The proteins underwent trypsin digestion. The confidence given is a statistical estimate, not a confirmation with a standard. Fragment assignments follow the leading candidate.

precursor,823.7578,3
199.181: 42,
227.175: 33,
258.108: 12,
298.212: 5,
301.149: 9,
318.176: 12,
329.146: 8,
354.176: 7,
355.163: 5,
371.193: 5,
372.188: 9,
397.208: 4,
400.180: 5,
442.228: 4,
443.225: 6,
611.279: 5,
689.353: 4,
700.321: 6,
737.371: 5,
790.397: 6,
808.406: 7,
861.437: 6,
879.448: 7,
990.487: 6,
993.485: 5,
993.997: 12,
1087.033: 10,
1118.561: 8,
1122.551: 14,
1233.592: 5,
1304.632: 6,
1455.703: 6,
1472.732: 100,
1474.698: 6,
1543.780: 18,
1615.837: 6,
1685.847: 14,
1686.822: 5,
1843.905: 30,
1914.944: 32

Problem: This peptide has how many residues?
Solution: It has 27 residues.

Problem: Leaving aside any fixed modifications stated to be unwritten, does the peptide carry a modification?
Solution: No, nothing to report.

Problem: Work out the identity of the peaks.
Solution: 199.181: a2, 227.175: b2, 258.108: internal AGE, 298.212: b3, 301.149: y3-NH3, 318.176: y3, 329.146: internal AGEA, 371.193: internal LAGE, 372.188: internal TNGV, 689.353: y7, 790.397: y8, 861.437: y9, 990.487: y10, 993.485: y22++, 1118.561: y11, 1233.592: y12, 1304.632: y13, 1455.703: y15-NH3, 1472.732: y15, 1543.780: y16, 1685.847: y18, 1843.905: y20, 1914.944: y21

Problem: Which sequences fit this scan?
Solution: LLAGEAASAAAAPAADKEATTNGVNGK, 99%